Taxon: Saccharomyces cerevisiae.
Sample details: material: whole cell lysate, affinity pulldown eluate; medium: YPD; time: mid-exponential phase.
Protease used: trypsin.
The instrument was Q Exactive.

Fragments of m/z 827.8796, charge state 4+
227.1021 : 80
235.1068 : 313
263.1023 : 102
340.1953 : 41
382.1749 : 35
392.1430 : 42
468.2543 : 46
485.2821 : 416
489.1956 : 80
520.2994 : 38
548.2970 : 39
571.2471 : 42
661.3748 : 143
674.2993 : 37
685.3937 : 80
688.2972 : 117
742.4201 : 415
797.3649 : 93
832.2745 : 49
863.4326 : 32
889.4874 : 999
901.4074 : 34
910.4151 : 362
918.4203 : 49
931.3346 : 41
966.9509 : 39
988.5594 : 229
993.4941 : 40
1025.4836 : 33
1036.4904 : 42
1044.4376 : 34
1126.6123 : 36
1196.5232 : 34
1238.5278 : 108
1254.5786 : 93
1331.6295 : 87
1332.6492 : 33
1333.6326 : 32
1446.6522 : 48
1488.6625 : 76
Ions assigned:
889.49  y8
485.28  y4
742.42  y7
235.11  b2
988.56  y9
661.37  int(PNKAHL)
688.30  b12^2+
1238.53  b11
263.10  int(FD)
685.39  y6
227.10  int(PE)
1488.66  b13
468.25  y4-NH3
392.14  int(FDE)
340.20  int(PNK)
382.17  b3
1333.63  y12
Peptide: SFFDESDPNKAHLPEFNGC[Trioxidation]HVFGSIPVNR
Probability: 35%
Observed mass: 3307.489 Da